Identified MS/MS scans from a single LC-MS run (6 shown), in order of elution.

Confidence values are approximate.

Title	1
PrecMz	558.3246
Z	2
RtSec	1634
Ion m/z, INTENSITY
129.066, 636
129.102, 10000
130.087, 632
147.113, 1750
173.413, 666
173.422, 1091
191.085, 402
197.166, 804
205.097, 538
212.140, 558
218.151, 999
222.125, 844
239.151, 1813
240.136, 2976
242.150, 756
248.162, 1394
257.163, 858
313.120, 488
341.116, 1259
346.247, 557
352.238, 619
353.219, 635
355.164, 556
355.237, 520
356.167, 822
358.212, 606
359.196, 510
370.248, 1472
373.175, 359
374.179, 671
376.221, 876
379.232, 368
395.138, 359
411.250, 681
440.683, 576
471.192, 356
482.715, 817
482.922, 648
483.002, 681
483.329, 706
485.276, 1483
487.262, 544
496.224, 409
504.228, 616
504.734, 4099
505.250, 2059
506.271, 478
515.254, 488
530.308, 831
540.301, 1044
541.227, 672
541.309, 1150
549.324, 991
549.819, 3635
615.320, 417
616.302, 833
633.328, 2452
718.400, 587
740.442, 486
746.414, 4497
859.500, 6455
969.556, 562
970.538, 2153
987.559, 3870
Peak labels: 129.102 y1-H2O, 859.500 y7, 746.414 y6, 987.559 y8, 549.819 parent-NH3++, 240.136 b2-NH3, 633.328 y5, 970.538 y8-NH3, 239.151 b2-H2O, 147.113 y1, 485.276 b8++, 370.248 b3, 248.162 y2, 549.324 parent-H2O++, 376.221 y3, 257.163 b2, 616.302 y5-NH3, 242.150 QI internal, 483.329 b4, 353.219 b3-NH3, 130.087 y1-NH3, 352.238 b3-H2O, 358.212 y3-H2O, 969.556 b8, 487.262 y4-H2O, 355.237 QII internal, 359.196 y3-NH3, 740.442 b6, 615.320 y5-H2O
Proposed peptide: KQIIQEQTK
Assignment confidence: firm
Next best: none
Precursor error: +0.0 ppm | Explained intensity: 66% | Bonds covered: 7 of 8 | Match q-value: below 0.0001

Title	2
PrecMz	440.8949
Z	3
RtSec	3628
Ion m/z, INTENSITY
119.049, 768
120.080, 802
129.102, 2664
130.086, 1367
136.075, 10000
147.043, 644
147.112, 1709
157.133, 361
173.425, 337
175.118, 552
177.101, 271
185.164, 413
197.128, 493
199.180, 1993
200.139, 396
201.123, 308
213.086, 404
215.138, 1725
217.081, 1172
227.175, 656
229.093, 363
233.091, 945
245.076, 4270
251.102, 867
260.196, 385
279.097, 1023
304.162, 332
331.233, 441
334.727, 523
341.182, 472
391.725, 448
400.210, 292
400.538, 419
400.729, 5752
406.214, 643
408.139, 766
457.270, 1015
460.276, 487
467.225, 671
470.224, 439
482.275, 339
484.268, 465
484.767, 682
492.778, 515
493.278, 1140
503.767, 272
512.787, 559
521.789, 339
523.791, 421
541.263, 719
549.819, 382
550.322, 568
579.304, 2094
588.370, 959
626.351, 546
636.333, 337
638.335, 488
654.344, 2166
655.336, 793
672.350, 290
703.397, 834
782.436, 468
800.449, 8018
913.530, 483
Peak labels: 136.075 imm. Y, 800.449 y7, 400.729 y7++, 245.076 DE internal, 129.102 y1-H2O, 654.344 PDKEAL internal, 579.304 y10++, 147.112 y1, 130.086 y1-NH3, 217.081 DE-CO internal, 279.097 b2, 457.270 y8++, 588.370 y5, 251.102 a2, 703.397 y6, 408.139 b3, 541.263 PDKEA internal, 512.787 y9-H2O++, 460.276 y4, 913.530 y8, 341.182 PDK internal, 782.436 y7-H2O, 391.725 y7-H2O++, 331.233 y3, 470.224 PDKE internal, 213.086 PD internal, 260.196 y2, 521.789 y9++
Proposed peptide: YDEIPDKEALK
Assignment confidence: firm
Next best: none
Precursor error: +1.5 ppm | Explained intensity: 70% | Bonds covered: 10 of 10 | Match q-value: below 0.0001

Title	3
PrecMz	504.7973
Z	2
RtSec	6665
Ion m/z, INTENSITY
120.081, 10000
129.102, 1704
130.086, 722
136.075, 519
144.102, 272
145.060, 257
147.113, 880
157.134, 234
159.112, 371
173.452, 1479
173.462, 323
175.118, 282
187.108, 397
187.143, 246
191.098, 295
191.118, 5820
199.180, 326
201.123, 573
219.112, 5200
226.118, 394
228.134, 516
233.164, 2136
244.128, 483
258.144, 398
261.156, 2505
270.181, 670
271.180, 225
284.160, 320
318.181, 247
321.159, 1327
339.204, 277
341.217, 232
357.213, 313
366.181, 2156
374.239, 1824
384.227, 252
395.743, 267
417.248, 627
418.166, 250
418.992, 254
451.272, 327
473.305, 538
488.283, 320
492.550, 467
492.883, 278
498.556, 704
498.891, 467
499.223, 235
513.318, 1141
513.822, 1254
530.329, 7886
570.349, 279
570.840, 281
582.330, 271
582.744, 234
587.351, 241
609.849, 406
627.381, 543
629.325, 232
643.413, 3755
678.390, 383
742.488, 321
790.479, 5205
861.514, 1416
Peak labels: 120.081 imm. F, 530.329 y5, 191.118 a2, 790.479 y7, 219.112 b2, 643.413 y6, 261.156 y2, 366.181 b3, 374.239 y3, 129.102 y1-H2O, 861.514 y8, 147.113 y1, 130.086 y1-NH3, 270.181 IGV internal, 417.248 FIGV internal, 473.305 y4, 228.134 LN internal, 244.128 y2-NH3, 357.213 y3-NH3, 395.743 y7++, 318.181 FIG internal
Proposed peptide: FAFIGVLNK
Assignment confidence: firm
Next best: none
Precursor error: -0.4 ppm | Explained intensity: 72% | Bonds covered: 8 of 8 | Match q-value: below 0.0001

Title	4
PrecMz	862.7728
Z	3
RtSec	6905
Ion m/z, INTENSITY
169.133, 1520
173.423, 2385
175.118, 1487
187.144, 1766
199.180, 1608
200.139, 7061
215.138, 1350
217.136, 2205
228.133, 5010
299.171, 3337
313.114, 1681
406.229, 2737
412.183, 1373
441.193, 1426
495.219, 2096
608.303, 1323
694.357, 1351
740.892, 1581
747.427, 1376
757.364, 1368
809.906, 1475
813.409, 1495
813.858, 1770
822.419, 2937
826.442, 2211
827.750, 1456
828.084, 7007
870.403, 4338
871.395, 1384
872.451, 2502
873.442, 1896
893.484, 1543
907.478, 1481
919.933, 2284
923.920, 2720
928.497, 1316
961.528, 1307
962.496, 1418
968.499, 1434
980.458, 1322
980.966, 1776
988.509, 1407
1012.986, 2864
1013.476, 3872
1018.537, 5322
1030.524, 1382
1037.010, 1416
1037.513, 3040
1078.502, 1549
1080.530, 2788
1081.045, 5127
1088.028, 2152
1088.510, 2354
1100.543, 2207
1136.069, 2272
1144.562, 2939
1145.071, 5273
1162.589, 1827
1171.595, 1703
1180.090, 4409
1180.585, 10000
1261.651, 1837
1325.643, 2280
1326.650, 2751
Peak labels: 1180.585 y22++ isotope, 200.139 a2, 1018.537 y10, 1145.071 y21++ isotope, 228.133 b2, 1180.090 y22++, 299.171 b3, 1037.513 y19++ isotope, 1144.562 y21++, 1080.530 y20++, 1326.650 y13 isotope, 406.229 y4, 1325.643 y13, 1136.069 y21-NH3++, 1261.651 b11, 1162.589 b10, 1171.595 y22-NH3++, 813.409 b15++, 1037.010 y19++, 747.427 y7, 694.357 b13-H2O++, 928.497 b8-H2O, 961.528 y9
Proposed peptide: NLAQSYIRDTVGSYGVDEVITTGK
Assignment confidence: good
Next best: none
Precursor error: -0.3 ppm | Explained intensity: 46% | Bonds covered: 10 of 23 | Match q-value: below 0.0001

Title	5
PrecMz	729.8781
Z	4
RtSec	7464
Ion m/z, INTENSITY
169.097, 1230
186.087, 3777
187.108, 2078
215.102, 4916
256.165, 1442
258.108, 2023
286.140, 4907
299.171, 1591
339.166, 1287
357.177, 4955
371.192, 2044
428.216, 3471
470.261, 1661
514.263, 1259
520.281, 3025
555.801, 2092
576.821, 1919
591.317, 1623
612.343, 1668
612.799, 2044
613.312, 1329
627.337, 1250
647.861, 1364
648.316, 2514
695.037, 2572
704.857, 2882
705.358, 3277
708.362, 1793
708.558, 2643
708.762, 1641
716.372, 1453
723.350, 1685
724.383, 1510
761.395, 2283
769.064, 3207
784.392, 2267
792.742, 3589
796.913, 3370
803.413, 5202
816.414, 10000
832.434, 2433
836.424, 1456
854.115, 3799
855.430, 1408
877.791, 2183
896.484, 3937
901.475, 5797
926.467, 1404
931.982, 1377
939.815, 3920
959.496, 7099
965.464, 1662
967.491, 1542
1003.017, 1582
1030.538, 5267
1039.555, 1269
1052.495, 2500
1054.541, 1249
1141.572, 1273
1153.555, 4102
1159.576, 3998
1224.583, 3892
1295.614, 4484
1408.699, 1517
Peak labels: 816.414 y25+++, 901.475 y28+++, 357.177 b4, 215.102 b2, 286.140 b3, 1295.614 y12, 1153.555 y10, 939.815 y29+++, 1224.583 y11, 854.115 y26+++, 792.742 y24+++, 796.913 y15++, 705.358 y13++ isotope, 769.064 y23+++, 704.857 y13++, 648.316 y12++, 1052.495 y9, 832.434 y16++, 761.395 y14++, 784.392 b9, 877.791 y27+++, 187.108 a2, 371.192 DAAI internal, 612.799 y11++, 258.108 DAA internal, 612.343 b7, 965.464 y8, 470.261 b5, 1003.017 y20++, 967.491 y19++, 1408.699 y13, 836.424 y7, 256.165 AAI internal, 931.982 y18++, 339.166 b4-H2O, 1054.541 b12
Proposed peptide: VDAAIAAGDKAAAQAALLAATSEIDKAC[+58.0055]TK
Assignment confidence: good
Next best: none
Likely co-fragmented peptide: ANIEAGVSGFFFAK [z=2] - 186.087 b2, 299.171 b3, 428.216 b4, 716.372 y6, 803.413 y7, 959.496 y9, 1030.538 y10, 1159.576 y11

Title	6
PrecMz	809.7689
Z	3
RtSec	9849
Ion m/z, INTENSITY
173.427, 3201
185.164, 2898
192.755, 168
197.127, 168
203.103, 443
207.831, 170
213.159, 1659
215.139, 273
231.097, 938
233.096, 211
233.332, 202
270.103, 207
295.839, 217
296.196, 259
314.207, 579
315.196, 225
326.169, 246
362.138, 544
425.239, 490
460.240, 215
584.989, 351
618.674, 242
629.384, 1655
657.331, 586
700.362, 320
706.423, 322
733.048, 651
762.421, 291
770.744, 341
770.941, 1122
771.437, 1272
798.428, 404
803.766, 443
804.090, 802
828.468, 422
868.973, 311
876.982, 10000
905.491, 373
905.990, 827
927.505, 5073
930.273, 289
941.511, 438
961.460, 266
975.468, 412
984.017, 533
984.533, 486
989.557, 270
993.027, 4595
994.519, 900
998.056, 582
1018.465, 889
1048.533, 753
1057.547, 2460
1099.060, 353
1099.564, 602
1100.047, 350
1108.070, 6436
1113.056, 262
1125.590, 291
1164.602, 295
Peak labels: 876.982 y16++, 1108.070 y20++, 927.505 y17++, 993.027 y18++, 185.164 a2, 1057.547 y19++, 213.159 b2, 629.384 y6, 771.437 y14++ isotope, 770.941 y14++, 231.097 TE internal, 804.090 parent-NH3+++, 1048.533 y19-H2O++, 1099.564 y20-NH3++, 657.331 b6-H2O, 314.207 b3, 362.138 TEM internal, 984.017 y18-H2O++, 425.239 b4-H2O, 203.103 TE-CO internal, 803.766 parent-H2O+++, 1099.060 y20-H2O++, 706.423 y13++, 1164.602 y21++, 215.139 LT internal, 296.196 b3-H2O, 315.196 y6++, 233.096 MT internal, 197.127 LT-H2O internal
Proposed peptide: VLTEMTPDEVIQTLLDAGLRGR
Assignment confidence: good
Next best: none
Precursor error: +0.4 ppm | Explained intensity: 76% | Bonds covered: 9 of 21 | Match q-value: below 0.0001

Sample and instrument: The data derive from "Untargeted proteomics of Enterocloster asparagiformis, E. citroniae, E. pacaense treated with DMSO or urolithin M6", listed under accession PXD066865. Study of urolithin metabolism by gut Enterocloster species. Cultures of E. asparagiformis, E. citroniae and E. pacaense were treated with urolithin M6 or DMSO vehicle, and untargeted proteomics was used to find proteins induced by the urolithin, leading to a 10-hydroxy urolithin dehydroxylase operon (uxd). Sample conditions: material: cell lysate; treatment: vehicle (DMSO); time: 4 h. Digestion: trypsin. The peptides were measured on Orbitrap Fusion.